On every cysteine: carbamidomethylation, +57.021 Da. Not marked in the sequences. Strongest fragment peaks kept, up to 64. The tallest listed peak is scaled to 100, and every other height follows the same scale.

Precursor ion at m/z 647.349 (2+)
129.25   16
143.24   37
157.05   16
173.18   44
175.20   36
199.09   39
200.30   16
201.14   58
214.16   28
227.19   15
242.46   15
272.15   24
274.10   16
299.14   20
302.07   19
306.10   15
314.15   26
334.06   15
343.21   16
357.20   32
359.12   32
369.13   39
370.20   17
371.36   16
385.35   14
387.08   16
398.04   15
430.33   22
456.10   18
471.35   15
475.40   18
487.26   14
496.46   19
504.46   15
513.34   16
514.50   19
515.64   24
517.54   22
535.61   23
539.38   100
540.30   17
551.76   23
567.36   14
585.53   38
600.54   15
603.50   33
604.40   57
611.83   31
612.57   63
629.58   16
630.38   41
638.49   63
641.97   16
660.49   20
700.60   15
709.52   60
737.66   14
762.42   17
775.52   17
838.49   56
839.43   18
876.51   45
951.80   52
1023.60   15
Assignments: 175.20 = y1 +R, 369.13 = y3 +GH, 539.38 = y5 +GL, 709.52 = y7 +AV, 838.49 = y8 +E, 951.80 = y9 +L, 611.83 = y12++ +AAE, 143.24 = b2 +AA, 214.16 = b3 +A, 343.21 = b4 +E, 456.10 = b5 +L, 585.53 = b6 +E, 540.30 = y5 isotope, 839.43 = y8 isotope
Proposed sequence: AAAELEAVGLGHR (near certain, 99%)
Modifications: none | Molecular formula: C55H92N18O18 | Calculated mass: 1292.6837 Da | Matched intensity: 32% | Measured neutral mass: 1292.683 Da

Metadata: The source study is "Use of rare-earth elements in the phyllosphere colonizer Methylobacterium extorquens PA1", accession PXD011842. Sample species: Methylorubrum extorquens PA1. Experimental condition: strain: PA1; material: bacterial cells. Proteins were proteolysed with trypsin. Instrument: Orbitrap Fusion (fragmentation by HCD). Expect fragment mass errors of up to 0.5 m/z.